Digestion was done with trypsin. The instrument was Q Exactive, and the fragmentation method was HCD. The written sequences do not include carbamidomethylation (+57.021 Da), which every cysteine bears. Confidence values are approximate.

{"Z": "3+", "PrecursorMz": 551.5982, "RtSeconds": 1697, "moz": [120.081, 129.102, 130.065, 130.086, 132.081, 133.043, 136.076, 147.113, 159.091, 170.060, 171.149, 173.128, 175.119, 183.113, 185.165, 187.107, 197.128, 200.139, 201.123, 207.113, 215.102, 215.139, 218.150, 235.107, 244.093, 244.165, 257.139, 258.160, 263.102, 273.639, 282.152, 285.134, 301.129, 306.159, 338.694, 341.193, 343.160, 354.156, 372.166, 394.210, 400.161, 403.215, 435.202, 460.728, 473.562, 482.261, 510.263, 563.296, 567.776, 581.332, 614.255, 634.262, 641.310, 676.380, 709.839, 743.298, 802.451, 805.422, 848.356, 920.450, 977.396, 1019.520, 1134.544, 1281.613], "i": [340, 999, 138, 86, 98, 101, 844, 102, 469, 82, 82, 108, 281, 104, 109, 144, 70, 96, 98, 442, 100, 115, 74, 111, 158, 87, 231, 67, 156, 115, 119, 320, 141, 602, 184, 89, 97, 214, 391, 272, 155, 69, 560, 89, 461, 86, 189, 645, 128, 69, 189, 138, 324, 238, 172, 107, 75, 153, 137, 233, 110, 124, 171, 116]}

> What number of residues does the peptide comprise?
Length: 13 residues.

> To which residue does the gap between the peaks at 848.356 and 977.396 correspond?
With a residue mass of 129.043, glutamate (E) matches the gap of 129.040.

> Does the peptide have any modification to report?
No reportable modification.

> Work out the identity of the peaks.
m/z 136.08: immonium Y
m/z 563.30: y4+
m/z 306.16: y2+
m/z 435.20: y3+
m/z 473.56: y11+++
m/z 207.11: a2+
m/z 372.17: b3+
m/z 120.08: immonium F
m/z 641.31: y10++
m/z 285.13: internal HF
m/z 175.12: y1+
m/z 394.21: y6-H2O++
m/z 676.38: y5+
m/z 920.45: y7+
m/z 257.14: internal HF-CO
m/z 354.16: b3-H2O+
m/z 510.26: y8++
m/z 338.69: y5++
m/z 709.84: y11++
m/z 1134.54: y9+
m/z 263.10: internal FD
m/z 400.16: internal HFD
m/z 805.42: y6+
m/z 187.11: internal DV-CO
m/z 301.13: internal YH
m/z 634.26: b5+
m/z 848.36: b7+
m/z 567.78: y9++
m/z 1019.52: y8+
m/z 282.15: y4++
m/z 1281.61: y10+
m/z 273.64: y4-NH3++
m/z 235.11: b2+
m/z 977.40: b8+
m/z 215.10: internal DV
m/z 460.73: y7++
m/z 403.22: y6++

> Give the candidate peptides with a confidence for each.
1. AYHFDVDELKEMR (99%)